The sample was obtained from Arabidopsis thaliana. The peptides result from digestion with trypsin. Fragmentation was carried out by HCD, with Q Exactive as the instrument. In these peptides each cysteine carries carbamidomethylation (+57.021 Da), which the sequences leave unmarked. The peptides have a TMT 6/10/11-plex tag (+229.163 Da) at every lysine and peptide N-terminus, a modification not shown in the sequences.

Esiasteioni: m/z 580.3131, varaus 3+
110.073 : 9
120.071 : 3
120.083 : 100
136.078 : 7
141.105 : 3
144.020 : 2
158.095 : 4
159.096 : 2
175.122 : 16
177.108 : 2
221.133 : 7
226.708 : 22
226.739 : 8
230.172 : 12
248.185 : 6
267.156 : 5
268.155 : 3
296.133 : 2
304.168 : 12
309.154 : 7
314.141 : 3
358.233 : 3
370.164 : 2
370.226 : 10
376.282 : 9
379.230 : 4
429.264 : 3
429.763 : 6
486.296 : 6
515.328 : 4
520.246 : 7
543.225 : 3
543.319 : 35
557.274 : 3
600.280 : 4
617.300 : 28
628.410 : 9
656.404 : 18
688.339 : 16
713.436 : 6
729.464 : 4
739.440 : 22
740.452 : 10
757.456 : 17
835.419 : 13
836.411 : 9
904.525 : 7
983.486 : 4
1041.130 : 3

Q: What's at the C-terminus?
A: R (arginine).

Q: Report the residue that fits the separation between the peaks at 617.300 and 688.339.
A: The peaks are 71.039 apart, matching alanine (A) with residue mass 71.037.

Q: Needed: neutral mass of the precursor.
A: (m/z − 1.00728) × 3 = 1737.917 Da.

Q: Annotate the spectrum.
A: y1 +R (175.12) | y2 +E (304.17) | y4 +SE (520.25) | y5 +P (617.30) | y5++ (309.15) | y6 +A (688.34) | b1 +Q (358.23) | b3 +AG (486.30) | b4 +G (543.32) | b5 +L (656.40) | b6 +T (757.46) | b7 +F (904.53) | y1-NH3 (158.10) | y5-NH3 (600.28) | b6-H2O (739.44) | a4 (515.33) | a5 (628.41) | a6 (729.46) | int. PSE-H2O (296.13) | int. PSE (314.14) | Imm-F (120.08) | tag ion (230.17) | b6-H2O M+1 (740.45)

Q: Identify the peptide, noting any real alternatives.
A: QAGGLTFFAPSEER, 0.99

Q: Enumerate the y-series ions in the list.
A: y1, y2, y4, y5 and y6.

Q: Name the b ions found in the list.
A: b1, b3, b4, b5, b6 and b7.

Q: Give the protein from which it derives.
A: ATP-dependent zinc metalloprotease FTSH 5, chloroplastic (FTSH5, Q9FH02), residues 539 to 552 (not unique: other genes encoding it, 5).

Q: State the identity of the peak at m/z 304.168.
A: For m/z 304.168, the assignment is y2: the last 2 residues (ER), charge 1+.